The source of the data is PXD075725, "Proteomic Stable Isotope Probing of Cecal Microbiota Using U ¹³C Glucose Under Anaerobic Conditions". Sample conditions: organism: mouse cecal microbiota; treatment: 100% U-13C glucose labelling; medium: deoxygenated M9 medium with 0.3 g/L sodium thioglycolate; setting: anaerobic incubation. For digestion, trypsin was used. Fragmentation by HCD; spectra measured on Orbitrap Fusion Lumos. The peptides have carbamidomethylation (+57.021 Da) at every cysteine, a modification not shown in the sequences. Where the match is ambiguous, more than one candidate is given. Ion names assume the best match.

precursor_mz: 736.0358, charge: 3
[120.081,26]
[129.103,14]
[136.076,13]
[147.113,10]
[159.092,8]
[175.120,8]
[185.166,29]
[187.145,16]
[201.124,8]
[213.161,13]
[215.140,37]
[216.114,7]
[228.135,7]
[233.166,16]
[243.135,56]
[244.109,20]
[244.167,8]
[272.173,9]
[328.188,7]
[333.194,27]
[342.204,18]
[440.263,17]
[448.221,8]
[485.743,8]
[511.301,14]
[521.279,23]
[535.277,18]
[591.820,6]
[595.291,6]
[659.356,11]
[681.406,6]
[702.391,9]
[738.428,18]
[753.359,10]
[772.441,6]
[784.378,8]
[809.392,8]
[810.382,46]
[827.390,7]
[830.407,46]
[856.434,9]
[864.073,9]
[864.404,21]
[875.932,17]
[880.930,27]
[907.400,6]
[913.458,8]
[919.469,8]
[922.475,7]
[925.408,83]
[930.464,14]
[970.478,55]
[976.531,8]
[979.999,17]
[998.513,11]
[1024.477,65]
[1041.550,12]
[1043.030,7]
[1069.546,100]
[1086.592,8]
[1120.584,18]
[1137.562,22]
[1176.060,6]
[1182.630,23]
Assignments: 120.081: imm. F | 129.103: y(1)-H2O | 147.113: y(1) | 159.092: imm. W | 185.166: int. VI-CO | 201.124: int. SL | 213.161: int. VI | 228.135: int. LGG | 233.166: a(2) | 328.188: int. IVD | 333.194: y(2) | 448.221: y(3) | 485.743: b(11)++ | 535.277: b(12)++ | 591.820: b(13)++ | 595.291: y(4) | 753.359: y(6) | 810.382: y(7) | 856.434: b(9) | 907.400: y(8)-H2O | 913.458: b(10) | 925.408: y(8) | 970.478: b(11) | 1024.477: y(9) | 1041.550: a(12) | 1069.546: b(12) | 1137.562: y(10) | 1182.630: b(13)
Possible identities:
1) FLGGHGSSLGGVIVDGGTFDWK | 90%
2) FIGGHGSSLGGVIVDGGTFDWK | 10%
The sequence fits with Ile and with Leu.
Modified residues: none
Chemical formula: C101H148N26O30
Monoisotopic mass: 2205.0855 Da
Bonds covered: 12 of 21
Measured neutral mass: 2205.086 Da
Residues the ladder does not order: F1-L9, G17-T18